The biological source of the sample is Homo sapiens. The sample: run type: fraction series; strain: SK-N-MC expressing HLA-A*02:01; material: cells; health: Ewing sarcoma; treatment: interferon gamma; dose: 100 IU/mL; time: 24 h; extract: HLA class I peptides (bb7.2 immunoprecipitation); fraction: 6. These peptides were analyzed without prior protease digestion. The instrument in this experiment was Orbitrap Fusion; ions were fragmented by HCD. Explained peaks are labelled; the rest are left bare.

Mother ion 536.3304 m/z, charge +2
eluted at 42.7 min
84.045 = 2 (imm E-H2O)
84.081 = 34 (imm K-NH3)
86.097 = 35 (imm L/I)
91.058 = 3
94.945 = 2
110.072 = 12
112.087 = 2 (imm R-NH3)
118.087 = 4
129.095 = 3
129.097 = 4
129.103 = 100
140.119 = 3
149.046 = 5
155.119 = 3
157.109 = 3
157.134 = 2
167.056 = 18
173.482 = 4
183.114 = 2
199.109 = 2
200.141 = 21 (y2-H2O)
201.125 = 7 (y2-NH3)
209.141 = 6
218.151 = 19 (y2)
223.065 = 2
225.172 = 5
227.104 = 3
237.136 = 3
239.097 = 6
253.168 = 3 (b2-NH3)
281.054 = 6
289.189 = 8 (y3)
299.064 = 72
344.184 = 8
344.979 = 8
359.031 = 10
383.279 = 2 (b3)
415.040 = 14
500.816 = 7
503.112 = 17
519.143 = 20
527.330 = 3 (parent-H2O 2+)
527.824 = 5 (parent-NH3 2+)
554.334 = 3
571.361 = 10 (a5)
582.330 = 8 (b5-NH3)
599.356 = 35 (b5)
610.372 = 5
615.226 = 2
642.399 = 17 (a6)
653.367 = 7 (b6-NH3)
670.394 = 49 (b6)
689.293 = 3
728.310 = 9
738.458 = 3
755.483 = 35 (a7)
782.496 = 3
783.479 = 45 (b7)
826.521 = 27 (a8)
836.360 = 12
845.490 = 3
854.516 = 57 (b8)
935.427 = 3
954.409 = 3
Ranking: {"RIISEAIAKA": "very strong"}
Chemical formula: C47H86N14O14 | Theoretical neutral mass: 1070.6448 Da | Mass error: +1.4 ppm | Matched intensity: 51% | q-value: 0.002 | Order not shown by the fragments: R1-I3, S4-E5, K9-A10